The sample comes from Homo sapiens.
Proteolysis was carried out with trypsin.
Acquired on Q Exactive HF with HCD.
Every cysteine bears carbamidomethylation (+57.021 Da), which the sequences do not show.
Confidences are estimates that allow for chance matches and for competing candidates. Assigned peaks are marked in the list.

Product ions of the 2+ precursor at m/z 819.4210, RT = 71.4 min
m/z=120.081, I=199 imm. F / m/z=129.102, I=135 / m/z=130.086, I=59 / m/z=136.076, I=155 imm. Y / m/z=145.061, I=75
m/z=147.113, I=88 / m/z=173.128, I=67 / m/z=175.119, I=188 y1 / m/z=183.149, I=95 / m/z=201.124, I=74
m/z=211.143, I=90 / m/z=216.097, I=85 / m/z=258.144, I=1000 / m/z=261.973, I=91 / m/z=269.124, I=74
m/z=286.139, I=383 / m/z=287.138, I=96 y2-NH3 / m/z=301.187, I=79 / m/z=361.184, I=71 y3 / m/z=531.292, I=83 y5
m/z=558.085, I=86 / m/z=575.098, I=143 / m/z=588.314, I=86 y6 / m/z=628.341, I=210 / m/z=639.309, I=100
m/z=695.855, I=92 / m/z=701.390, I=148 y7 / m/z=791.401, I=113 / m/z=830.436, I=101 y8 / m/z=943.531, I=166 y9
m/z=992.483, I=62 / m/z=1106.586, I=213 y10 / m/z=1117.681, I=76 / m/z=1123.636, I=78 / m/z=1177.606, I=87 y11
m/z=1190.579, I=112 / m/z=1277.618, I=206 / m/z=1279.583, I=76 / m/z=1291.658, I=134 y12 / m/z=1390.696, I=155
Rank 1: AFQNAYLELGGLGER - high, 99%
Modified residues: none | Formula: C73H112N20O23 | Calculated mass: 1636.8209 Da | Precursor mass error: +4.0 ppm | Explained intensity: 31% | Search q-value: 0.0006 | Observed mass: 1636.827 Da